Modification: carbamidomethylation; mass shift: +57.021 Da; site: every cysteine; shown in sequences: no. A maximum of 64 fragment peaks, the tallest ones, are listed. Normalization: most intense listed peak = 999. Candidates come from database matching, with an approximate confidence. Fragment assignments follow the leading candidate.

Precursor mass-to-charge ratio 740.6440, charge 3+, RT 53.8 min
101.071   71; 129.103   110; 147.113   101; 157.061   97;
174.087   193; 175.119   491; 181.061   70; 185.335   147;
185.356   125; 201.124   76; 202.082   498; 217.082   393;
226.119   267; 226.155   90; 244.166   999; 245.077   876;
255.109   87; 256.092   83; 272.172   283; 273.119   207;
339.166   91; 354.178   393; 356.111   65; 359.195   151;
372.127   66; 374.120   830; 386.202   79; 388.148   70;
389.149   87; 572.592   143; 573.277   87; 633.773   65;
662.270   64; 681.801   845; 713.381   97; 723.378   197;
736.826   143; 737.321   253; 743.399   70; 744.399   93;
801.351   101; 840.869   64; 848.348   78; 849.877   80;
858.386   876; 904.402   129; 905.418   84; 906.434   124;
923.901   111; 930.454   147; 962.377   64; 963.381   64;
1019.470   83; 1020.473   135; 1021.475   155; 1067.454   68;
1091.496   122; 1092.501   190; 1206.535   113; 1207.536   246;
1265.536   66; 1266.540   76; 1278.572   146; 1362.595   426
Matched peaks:
| m/z | ion |
|---|---|
| 175.12 | y(1) +R |
| 272.17 | y(2) +P |
| 1265.54 | y(10) |
| 1362.60 | y(11) +P |
| 681.80 | y(11)++ |
| 858.39 | y(14)++ +PQQ |
| 923.90 | y(15)++ +M |
| 245.08 | b(2) +DE |
| 374.12 | b(3) +E |
| 736.83 | y(12)-H2O++ |
| 737.32 | y(12)-NH3++ |
| 801.35 | y(13)-NH3++ |
| 849.88 | y(14)-NH3++ |
| 356.11 | b(3)-H2O |
| 217.08 | a(2) |
| 226.12 | internal-PQ |
| 354.18 | internal-PQQ |
| 101.07 | Imm-Q |
| 1266.54 | y(10) isotope |
Assignment: DEEMPQQPPNHEEEEEPR, 0.90
PTMs: none; Monoisotopic mass: 2218.9073 Da; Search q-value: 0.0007; Precursor neutral mass: 2218.910 Da

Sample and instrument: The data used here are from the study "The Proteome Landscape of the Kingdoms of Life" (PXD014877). Conditions of this sample: organism: Gallus gallus; fraction: high-pH fraction 7. For digestion, trypsin was used. The spectra come from Q Exactive, and fragmentation was by HCD.